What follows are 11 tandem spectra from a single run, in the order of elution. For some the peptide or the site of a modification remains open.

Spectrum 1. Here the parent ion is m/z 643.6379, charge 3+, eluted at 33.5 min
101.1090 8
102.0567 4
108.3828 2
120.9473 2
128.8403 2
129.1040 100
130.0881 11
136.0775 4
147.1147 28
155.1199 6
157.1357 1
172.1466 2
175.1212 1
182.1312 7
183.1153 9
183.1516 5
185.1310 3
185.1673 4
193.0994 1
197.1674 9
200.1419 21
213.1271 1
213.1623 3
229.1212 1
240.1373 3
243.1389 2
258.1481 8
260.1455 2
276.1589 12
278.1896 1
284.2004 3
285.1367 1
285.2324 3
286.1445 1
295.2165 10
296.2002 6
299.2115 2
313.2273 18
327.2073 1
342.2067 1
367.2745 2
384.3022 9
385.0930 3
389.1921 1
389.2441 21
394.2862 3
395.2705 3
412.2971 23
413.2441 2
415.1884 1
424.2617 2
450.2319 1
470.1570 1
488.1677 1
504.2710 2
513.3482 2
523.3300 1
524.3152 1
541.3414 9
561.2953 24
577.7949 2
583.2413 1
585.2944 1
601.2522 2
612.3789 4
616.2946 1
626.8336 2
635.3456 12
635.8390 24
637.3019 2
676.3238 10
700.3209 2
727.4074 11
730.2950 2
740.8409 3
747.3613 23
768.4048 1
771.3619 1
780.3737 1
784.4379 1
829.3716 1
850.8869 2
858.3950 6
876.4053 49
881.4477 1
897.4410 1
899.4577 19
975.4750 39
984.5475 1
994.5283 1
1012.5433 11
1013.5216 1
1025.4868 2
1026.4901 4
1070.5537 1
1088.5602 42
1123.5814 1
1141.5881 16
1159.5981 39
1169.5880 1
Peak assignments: -
Assignment: unidentified

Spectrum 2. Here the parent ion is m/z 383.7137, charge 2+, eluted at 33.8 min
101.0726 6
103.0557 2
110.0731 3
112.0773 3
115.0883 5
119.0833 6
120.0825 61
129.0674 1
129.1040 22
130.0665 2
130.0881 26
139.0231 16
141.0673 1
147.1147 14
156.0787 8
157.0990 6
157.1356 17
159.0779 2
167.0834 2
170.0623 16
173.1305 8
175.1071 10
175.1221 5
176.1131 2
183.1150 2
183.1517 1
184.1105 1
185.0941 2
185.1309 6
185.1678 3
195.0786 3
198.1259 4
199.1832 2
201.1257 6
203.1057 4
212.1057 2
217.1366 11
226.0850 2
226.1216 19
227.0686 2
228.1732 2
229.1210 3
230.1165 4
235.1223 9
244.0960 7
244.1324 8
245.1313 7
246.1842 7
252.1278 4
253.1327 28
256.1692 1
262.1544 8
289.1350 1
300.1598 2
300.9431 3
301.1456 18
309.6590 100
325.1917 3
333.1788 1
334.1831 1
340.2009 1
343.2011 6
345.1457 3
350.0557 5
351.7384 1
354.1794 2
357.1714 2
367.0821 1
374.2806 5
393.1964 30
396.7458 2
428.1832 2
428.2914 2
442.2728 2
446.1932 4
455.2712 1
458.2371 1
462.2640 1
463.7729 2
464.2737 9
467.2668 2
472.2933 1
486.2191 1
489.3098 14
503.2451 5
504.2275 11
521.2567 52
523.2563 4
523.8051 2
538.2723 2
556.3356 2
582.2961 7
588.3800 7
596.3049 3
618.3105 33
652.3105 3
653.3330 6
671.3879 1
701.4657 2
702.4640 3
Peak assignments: 156.0787 y1 +H; 253.1327 y2 +P; 354.1794 y3 +T; 467.2668 y4 +I; 582.2961 y5 +D; 653.3330 y6 +A; 185.1309 b2 +LA; 300.1598 b3 +D; 235.1223 y2-H2O; 157.1356 a2; 110.0731 imm. H
Assignment: LADITPH - strong, 85%

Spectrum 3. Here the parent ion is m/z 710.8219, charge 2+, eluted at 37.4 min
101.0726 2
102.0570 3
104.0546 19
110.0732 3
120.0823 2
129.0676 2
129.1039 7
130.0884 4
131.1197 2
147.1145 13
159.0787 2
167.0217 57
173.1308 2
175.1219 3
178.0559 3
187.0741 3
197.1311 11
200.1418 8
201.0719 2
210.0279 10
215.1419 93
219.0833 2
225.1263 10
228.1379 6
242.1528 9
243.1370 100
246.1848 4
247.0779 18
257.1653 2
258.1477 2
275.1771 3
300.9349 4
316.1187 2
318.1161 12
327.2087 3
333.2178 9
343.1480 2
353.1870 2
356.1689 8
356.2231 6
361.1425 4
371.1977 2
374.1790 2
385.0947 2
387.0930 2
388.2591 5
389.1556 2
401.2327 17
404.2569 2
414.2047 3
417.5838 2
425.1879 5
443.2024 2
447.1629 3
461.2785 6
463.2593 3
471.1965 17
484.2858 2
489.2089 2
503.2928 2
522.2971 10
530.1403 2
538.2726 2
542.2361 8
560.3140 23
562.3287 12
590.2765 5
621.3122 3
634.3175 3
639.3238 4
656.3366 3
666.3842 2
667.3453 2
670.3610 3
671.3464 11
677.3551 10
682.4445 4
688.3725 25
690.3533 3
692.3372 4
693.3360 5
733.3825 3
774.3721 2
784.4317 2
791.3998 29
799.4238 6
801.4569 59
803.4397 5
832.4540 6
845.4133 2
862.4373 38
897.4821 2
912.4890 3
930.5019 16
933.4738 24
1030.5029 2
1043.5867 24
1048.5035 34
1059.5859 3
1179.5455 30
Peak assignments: -
Assignment: unassigned

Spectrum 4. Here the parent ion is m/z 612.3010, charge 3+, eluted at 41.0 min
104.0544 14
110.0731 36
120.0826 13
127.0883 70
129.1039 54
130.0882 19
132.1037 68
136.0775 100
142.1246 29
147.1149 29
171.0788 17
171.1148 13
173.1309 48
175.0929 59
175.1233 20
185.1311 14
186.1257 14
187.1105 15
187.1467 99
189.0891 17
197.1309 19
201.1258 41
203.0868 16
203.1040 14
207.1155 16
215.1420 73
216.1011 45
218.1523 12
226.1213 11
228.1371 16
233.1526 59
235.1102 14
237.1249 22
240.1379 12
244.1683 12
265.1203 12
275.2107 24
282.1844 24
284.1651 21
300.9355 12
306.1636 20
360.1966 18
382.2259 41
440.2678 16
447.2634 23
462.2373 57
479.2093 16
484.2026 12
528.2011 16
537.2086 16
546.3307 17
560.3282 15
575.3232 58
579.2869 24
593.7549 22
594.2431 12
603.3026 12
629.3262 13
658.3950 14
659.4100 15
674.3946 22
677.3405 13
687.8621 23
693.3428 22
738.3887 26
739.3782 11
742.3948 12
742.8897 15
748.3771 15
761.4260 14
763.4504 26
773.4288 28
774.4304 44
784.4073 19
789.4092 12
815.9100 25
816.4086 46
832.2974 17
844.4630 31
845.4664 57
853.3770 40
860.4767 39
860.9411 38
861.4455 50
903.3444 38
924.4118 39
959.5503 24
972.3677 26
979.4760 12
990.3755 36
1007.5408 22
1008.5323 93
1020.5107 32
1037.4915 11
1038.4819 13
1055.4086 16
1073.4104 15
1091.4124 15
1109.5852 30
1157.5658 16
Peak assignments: 175.1233 y1 +R; 462.2373 y4 +SAE; 575.3232 y5 +L; 674.3946 y6 +V; 761.4260 y7 +S; 1020.5107 y10 +GSD; 1157.5658 y11 +H; 579.2869 y11^2; 742.3948 y14^2 +NIV; 815.9100 y15^2 +M(+15.99); 203.0868 b2 +AM; 853.3770 b8-NH3; 175.0929 a2; 104.0544 imm. M; 110.0731 imm. H; 742.8897 y14^2 iso1; 816.4086 y15^2 iso1
Assignment: AMM(+15.99)NIVHGSDSVLSAER via the M+2 peak - strong, 95%
Protein's organism: Leuconostoc gelidum

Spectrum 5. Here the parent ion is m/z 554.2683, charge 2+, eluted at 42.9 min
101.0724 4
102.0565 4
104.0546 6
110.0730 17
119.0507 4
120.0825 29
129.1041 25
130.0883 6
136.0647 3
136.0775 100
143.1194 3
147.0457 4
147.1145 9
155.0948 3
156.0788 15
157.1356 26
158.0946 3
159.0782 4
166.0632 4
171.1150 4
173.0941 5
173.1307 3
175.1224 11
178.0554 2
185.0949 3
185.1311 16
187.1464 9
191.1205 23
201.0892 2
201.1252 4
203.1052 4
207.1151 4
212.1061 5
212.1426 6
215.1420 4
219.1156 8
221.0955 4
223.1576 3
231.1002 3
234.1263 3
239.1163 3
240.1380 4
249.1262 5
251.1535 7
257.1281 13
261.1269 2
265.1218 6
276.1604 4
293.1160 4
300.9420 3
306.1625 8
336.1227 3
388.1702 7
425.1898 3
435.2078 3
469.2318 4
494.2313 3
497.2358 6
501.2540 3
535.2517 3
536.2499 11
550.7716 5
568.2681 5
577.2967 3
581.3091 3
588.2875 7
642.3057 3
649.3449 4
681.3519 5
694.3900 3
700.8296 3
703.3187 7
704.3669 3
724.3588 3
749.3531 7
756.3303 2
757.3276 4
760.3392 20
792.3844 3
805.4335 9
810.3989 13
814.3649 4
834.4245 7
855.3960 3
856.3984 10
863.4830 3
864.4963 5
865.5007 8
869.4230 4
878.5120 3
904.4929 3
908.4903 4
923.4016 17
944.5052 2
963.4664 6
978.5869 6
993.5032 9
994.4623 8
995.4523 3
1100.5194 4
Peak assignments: 156.0788 y1 +H; 257.1281 y2 +T; 388.1702 y3 +M; 501.2540 y4 +L; 588.2875 y5 +S; 703.3187 y6 +D; 760.3392 y7 +G; 923.4016 y8 +Y; 185.1311 b2 +LA; 239.1163 y2-H2O; 157.1356 a2; 336.1227 int(YGD); 104.0546 imm. M; 110.0730 imm. H; 136.0775 imm. Y
Assignment: LAYGDSLMTH - very strong, 99%

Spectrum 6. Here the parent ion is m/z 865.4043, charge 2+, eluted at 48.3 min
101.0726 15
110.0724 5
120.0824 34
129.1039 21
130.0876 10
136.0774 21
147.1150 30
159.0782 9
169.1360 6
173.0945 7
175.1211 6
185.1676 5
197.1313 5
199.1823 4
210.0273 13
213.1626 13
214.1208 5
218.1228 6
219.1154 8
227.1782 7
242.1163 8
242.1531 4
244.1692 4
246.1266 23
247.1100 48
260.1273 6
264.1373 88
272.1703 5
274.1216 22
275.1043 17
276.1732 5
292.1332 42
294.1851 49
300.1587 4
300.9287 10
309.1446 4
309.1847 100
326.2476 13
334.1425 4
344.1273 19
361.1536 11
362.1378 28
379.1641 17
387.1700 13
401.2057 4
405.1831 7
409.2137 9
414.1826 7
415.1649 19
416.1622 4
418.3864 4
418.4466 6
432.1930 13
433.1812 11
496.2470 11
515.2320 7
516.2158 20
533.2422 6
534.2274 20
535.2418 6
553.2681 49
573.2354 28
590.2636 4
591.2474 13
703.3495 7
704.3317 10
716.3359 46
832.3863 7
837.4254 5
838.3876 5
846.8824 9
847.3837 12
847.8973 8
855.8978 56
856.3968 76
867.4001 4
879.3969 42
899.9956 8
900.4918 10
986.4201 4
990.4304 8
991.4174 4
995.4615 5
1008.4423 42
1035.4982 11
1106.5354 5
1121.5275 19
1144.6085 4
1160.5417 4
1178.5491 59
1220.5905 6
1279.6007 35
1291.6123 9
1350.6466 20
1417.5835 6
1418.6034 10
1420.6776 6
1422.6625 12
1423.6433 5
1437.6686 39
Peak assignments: 147.1150 y1 +K; 294.1851 y2 +F; 409.2137 y3 +D; 496.2470 y4 +S; 553.2681 y5 +G; 716.3359 y6 +Y; 879.3969 y7 +Y; 1008.4423 y8 +E; 1121.5275 y9 +L; 1178.5491 y10 +G; 1279.6007 y11 +T; 1350.6466 y12 +A; 1437.6686 y13 +S; 292.1332 b2 +QY; 379.1641 b3 +S; 129.1039 y1-H2O; 130.0876 y1-NH3; 276.1732 y2-H2O; 990.4304 y8-H2O; 991.4174 y8-NH3; 1160.5417 y10-H2O; 274.1216 b2-H2O; 275.1043 b2-NH3; 361.1536 b3-H2O; 362.1378 b3-NH3; 432.1930 b4-H2O; 433.1812 b4-NH3; 533.2422 b5-H2O; 534.2274 b5-NH3; 590.2636 b6-H2O; 591.2474 b6-NH3; 703.3495 b7-H2O; 704.3317 b7-NH3; 832.3863 b8-H2O; 995.4615 b9-H2O; 1418.6034 b13-NH3; 101.0726 a1; 264.1373 a2; 855.8978 precursor-H2O^2; 856.3968 precursor-NH3^2; 159.0782 int(SA); 173.0945 int(AT); 242.1163 int(SAT-H2O); 260.1273 int(SAT); 300.1587 int(GLE); 401.2057 int(TGLE); 120.0824 imm. F; 136.0774 imm. Y
Assignment: QYSATGLEYYGSDFK via the M+1 peak - very strong, 99%

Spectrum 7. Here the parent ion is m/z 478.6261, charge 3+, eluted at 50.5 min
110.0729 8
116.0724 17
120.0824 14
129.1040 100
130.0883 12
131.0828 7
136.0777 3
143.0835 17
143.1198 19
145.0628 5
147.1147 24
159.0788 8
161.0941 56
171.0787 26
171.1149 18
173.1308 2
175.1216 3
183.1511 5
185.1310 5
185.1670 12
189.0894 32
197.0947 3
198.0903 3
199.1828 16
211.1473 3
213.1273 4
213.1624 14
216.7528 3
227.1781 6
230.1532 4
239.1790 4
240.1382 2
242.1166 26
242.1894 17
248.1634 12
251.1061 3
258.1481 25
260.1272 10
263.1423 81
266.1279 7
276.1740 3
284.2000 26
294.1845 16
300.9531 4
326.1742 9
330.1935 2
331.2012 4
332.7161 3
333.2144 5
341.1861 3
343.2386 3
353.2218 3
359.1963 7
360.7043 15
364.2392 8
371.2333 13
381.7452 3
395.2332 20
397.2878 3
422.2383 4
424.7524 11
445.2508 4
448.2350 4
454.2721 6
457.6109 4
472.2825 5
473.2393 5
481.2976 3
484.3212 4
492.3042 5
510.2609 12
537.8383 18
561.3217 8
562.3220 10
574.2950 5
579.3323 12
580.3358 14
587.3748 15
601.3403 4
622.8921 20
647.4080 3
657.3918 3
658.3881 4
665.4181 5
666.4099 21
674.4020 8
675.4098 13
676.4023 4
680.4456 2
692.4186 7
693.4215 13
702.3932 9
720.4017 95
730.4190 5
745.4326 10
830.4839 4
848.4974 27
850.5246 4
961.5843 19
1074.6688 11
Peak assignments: 147.1147 y1 +K; 248.1634 y2 +T; 395.2332 y3 +F; 510.2609 y4 +D; 720.4017 y6 +PI; 360.7043 y6^2; 848.4974 y7 +K; 424.7524 y7^2; 961.5843 y8 +L; 481.2976 y8^2; 1074.6688 y9 +L; 537.8383 y9^2; 587.3748 y10^2 +V; 622.8921 y11^2 +A; 666.4099 y12^2 +S; 189.0894 b2 +TS; 260.1272 b3 +A; 359.1963 b4 +V; 472.2825 b5 +L; 129.1040 y1-H2O; 130.0883 y1-NH3; 230.1532 y2-H2O; 116.0724 y2-NH3^2; 702.3932 y6-H2O; 830.4839 y7-H2O; 171.0787 b2-H2O; 242.1166 b3-H2O; 341.1861 b4-H2O; 454.2721 b5-H2O; 161.0941 a2; 331.2012 a4; 131.0828 int(SA-CO); 143.1198 int(AV-CO); 159.0788 int(SA); 171.1149 int(AV); 183.1511 int(PI-CO); 185.1670 int(VL-CO); 199.1828 int(LL-CO); 211.1473 int(PI); 213.1624 int(VL); 227.1781 int(LL); 240.1382 int(SAV-H2O); 242.1894 int(LK); 258.1481 int(SAV); 284.2000 int(AVL); 326.1742 int(PID); 371.2333 int(SAVL); 397.2878 int(AVLL); 574.2950 int(PIDFT); 120.0824 imm. F
Assignment: TSAVLLKPIDFTK via the M+1 peak - very strong, 99%
Protein's organism: Leuconostoc gelidum

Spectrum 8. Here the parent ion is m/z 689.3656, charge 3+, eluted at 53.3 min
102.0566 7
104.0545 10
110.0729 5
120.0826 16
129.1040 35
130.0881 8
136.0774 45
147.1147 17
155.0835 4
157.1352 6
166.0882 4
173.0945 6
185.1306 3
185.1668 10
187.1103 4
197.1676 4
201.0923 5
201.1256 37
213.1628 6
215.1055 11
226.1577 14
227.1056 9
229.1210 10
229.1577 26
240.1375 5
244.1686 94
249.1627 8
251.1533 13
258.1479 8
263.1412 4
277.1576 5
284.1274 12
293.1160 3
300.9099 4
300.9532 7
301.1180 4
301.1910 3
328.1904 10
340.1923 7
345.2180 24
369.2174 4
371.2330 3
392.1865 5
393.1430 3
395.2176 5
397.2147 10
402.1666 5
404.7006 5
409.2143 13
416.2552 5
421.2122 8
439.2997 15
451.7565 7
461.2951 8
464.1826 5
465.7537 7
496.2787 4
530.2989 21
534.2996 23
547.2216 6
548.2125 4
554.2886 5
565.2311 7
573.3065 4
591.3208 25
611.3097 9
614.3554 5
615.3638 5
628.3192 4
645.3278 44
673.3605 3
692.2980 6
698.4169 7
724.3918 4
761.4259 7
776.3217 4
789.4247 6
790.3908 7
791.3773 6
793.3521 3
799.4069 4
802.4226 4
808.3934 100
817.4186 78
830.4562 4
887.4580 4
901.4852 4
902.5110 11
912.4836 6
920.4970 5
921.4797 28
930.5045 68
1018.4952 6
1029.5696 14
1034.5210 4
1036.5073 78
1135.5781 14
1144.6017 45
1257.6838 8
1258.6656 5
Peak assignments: 147.1147 y1 +K; 244.1686 y2 +P; 345.2180 y3 +T; 416.2552 y4 +A; 530.2989 y5 +N; 645.3278 y6 +D; 808.3934 y7 +Y; 404.7006 y7^2; 921.4797 y8 +I; 1036.5073 y9 +D; 1135.5781 y10 +V; 258.1479 b2 +KE; 421.2122 b3 +Y; 534.2996 b4 +L; 591.3208 b5 +G; 817.4186 b7 +PE; 409.2143 b7^2; 930.5045 b8 +L; 465.7537 b8^2; 1029.5696 b9 +V; 1144.6017 b10 +D; 1257.6838 b11 +I; 129.1040 y1-H2O; 130.0881 y1-NH3; 226.1577 y2-H2O; 328.1904 y3-NH3; 1018.4952 y9-H2O; 240.1375 b2-H2O; 573.3065 b5-H2O; 799.4069 b7-H2O; 789.4247 a7; 902.5110 a8; 155.0835 int(GP); 173.0945 int(AT); 185.1668 int(LV-CO); 187.1103 int(VD-CO); 201.1256 int(DI-CO); 213.1628 int(LV); 215.1055 int(VD); 227.1056 int(PE); 229.1210 int(DI); 249.1627 int(YL-CO); 277.1576 int(YL); 284.1274 int(GPE); 293.1160 int(EY); 301.1180 int(DNA); 340.1923 int(PEL); 392.1865 int(DIY); 393.1430 int(YDN); 397.2147 int(LGPE); 402.1666 int(DNAT); 464.1826 int(YDNA); 554.2886 int(PELVD); 102.0566 imm. E; 136.0774 imm. Y
Assignment: KEYLGPELVDIYDNATPK via the M+1 peak - very strong, 99%
Protein's organism: Leuconostoc gelidum

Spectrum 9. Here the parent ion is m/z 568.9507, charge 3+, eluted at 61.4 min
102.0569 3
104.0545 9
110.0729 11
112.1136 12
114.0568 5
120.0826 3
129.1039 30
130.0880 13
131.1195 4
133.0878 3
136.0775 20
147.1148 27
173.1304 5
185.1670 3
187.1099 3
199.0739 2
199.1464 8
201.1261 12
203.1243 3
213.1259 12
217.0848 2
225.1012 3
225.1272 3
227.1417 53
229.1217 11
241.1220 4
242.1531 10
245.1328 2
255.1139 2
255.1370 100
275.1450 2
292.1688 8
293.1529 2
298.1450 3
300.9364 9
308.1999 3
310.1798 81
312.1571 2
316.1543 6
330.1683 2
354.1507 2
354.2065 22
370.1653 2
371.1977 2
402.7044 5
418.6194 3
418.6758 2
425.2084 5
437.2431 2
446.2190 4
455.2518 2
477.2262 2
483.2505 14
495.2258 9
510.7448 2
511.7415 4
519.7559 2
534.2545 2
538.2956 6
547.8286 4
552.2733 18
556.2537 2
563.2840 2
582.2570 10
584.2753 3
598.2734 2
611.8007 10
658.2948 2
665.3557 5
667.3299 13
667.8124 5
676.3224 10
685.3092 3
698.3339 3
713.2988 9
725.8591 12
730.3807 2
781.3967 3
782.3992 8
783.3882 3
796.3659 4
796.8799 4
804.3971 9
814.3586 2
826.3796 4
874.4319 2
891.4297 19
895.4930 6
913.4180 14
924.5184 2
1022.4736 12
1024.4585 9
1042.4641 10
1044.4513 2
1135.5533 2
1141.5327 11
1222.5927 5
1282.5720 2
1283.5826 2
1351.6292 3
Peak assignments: 147.1148 y1 +K; 310.1798 y2 +Y; 425.2084 y3 +D; 538.2956 y4 +L; 804.3971 y6 +HE; 402.7044 y6^2; 891.4297 y7 +S; 446.2190 y7^2; 1022.4736 y8 +M; 511.7415 y8^2; 1135.5533 y9 +L; 1222.5927 y10 +S; 611.8007 y10^2; 1351.6292 y11 +E; 676.3224 y11^2; 725.8591 y12^2 +V; 255.1370 b2 +(+26.02)-LD; 354.2065 b3 +V; 483.2505 b4 +E; 519.7559 b9^2; 584.2753 b10^2 +E; 698.3339 b12^2 +LD; 129.1039 y1-H2O; 130.0880 y1-NH3; 292.1688 y2-H2O; 293.1529 y2-NH3; 667.8124 y11-NH3^2; 552.2733 b5-H2O; 665.3557 b6-H2O; 510.7448 b9-H2O^2; 112.1136 a1; 227.1417 a2; 455.2518 a4; 173.1304 int(SL-CO); 199.0739 int(ES-H2O); 201.1261 int(SL); 217.0848 int(ES); 225.1012 int(SH); 229.1217 int(VE); 245.1328 int(LM); 298.1450 int(VES-H2O); 312.1571 int(ESL-H2O); 316.1543 int(VES); 330.1683 int(ESL); 495.2258 int(HELD); 102.0569 imm. E; 104.0545 imm. M; 110.0729 imm. H; 136.0775 imm. Y
Assignment: (+26.02)-LDVESLMSHELDYK - strong, 85%
Protein's organism: Leuconostoc gelidum

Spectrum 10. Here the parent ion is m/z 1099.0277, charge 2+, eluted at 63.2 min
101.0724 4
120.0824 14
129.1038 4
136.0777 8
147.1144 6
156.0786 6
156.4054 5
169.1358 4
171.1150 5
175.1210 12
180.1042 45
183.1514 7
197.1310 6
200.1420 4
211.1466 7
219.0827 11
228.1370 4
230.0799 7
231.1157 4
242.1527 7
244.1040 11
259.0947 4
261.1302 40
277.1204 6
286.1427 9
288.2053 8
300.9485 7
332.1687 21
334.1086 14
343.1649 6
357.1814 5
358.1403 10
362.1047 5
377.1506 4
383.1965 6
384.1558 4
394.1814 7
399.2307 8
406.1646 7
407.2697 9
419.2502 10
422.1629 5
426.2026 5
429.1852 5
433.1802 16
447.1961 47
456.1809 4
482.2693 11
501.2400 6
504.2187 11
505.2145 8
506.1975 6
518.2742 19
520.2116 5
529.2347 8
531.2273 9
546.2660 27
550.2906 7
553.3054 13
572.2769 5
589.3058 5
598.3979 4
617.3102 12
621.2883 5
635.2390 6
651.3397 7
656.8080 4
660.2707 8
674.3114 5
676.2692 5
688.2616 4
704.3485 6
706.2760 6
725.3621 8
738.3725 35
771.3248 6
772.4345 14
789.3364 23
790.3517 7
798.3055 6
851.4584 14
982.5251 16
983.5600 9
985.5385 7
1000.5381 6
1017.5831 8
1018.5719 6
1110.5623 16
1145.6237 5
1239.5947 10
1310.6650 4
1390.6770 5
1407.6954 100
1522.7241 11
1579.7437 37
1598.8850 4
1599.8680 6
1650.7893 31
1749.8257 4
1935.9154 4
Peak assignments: 175.1210 y1 +R; 288.2053 y2 +L; 419.2502 y3 +M; 550.2906 y4 +M; 651.3397 y5 +T; 738.3725 y6 +S; 851.4584 y7 +I; 1110.5623 y9 +QM; 1239.5947 y10 +E; 1407.6954 y12 +PA; 704.3485 y12^2; 1522.7241 y13 +D; 1579.7437 y14 +G; 1650.7893 y15 +A; 1935.9154 y18 +ADV; 261.1302 b2 +LM(+15.99); 332.1687 b3 +A; 447.1961 b4 +D; 546.2660 b5 +V; 617.3102 b6 +A; 1390.6770 y12-NH3; 197.1310 b2-CH4SO; 383.1965 b4-CH4SO; 429.1852 b4-H2O; 482.2693 b5-CH4SO; 553.3054 b6-CH4SO; 518.2742 a5; 589.3058 a6; 171.1150 int(VA); 219.0827 int(M(+15.99)A); 228.1370 int(VAG); 286.1427 int(ADV); 334.1086 int(M(+15.99)AD); 343.1649 int(DVAG); 357.1814 int(ADVA); 426.2026 int(PAEQ); 433.1802 int(M(+15.99)ADV); 101.0724 imm. Q
Assignment: LM(+15.99)ADVAGDPAEQMISTMMLR via the M+1 peak - very strong, 99%

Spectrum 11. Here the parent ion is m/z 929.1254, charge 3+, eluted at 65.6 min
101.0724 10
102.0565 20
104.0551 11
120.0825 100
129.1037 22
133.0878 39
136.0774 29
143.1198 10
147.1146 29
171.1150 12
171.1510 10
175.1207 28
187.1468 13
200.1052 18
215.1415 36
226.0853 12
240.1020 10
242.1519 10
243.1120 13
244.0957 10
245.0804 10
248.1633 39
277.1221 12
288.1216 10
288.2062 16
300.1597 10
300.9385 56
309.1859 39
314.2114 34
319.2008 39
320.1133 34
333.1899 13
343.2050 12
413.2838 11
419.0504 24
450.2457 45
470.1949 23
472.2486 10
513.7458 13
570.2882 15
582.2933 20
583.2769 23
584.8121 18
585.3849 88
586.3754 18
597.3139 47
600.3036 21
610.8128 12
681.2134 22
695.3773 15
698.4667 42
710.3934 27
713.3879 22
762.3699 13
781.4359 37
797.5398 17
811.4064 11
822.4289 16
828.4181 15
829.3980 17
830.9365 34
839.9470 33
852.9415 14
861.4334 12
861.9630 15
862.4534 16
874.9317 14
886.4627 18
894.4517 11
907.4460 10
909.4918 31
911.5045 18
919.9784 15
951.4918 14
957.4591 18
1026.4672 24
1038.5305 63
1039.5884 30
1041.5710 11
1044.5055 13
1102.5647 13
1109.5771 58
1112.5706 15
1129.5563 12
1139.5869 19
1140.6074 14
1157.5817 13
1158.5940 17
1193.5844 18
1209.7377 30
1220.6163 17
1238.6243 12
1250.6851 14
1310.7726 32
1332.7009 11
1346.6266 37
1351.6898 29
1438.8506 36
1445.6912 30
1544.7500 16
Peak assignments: 147.1146 y1 +K; 248.1633 y2 +T; 319.2008 y3 +A; 450.2457 y4 +M; 597.3139 y5 +F; 710.3934 y6 +L; 781.4359 y7 +A; 909.4918 y8 +Q; 1038.5305 y9 +E; 1109.5771 y10 +A; 1351.6898 y12 +NQ; 200.1052 b2 +QA; 600.3036 b6; 713.3879 b7 +I; 828.4181 b8 +D; 957.4591 b9 +E; 1044.5055 b10 +S; 1157.5817 b11 +L; 129.1037 y1-H2O; 1220.6163 y11-NH3; 610.8128 y11-NH3^2; 470.1949 b5-NH3; 582.2933 b6-H2O; 583.2769 b6-NH3; 695.3773 b7-H2O; 101.0724 a1; 288.1216 int(TEG); 300.1597 int(EGL); 102.0565 imm. E; 104.0551 imm. M; 120.0825 imm. F; 1158.5940 b11 iso1
Assignment: QATEGLIDESLFENQAEQALFMATK via the M+1 peak - weak, 45%; else QATEGLIDESLFENQ(+0.98)AEQALFMATK - very weak, 35%; else QATEGLIDESLFEN(+0.98)QAEQALFMATK - very weak, 15%
Protein's organism: Leuconostoc gelidum

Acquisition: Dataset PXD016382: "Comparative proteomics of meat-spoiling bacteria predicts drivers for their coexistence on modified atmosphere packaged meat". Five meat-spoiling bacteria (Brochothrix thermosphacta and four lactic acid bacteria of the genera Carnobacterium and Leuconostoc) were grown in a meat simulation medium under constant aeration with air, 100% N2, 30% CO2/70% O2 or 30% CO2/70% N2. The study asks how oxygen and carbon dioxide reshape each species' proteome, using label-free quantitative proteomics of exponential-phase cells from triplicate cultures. The sample: material: bacterial cells; medium: meat simulation medium; time: exponential growth phase. The protease used was trypsin. The fragmentation method was HCD, and the measurements were made on Q Exactive HF-X.